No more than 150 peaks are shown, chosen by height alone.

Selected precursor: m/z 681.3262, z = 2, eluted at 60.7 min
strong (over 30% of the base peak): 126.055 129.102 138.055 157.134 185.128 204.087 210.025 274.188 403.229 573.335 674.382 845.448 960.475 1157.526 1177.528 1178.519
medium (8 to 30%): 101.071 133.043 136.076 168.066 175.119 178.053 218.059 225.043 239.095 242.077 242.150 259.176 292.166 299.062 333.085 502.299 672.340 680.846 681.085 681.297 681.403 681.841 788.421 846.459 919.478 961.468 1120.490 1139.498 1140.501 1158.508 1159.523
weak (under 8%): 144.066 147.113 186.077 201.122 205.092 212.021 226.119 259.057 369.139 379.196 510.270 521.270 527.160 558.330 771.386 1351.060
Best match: ALGC(cam)DGNTAVEVR
Reliability: 0.99
Formula: C54H92N18O21S; Precursor mass error: -2.0 ppm; Matched intensity: 42%; Cleavages seen: 11 of 12; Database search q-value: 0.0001; Precursor neutral mass: 1360.638 Da
Explained peaks:
133.04 → immonium C(cam)
157.13 → a2
175.12 → y1
185.13 → b2
218.06 → internal GC(cam)
242.15 → b3
274.19 → y2
333.09 → internal GC(cam)D
403.23 → y3
502.30 → y4
573.34 → y5
674.38 → y6
788.42 → y7
845.45 → y8
846.46 → y8 13C
960.48 → y9
1177.53 → y11

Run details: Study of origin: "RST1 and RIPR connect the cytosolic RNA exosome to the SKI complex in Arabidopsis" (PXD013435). The analysed material came from Arabidopsis thaliana. Co-immunoprecipitation proteomics in Arabidopsis flower buds to identify partners of the cytosolic RNA exosome. GFP-tagged RST1, RIPR, RRP41, RRP45B/CER7 and RRP45A were used as baits, compared with control IPs (wild type or free GFP with anti-GFP antibodies, and anti-HA IPs). The sample: strain: Col-0; material: flower buds. Proteolysis: trypsin. Measurements were performed with Q Exactive as the instrument.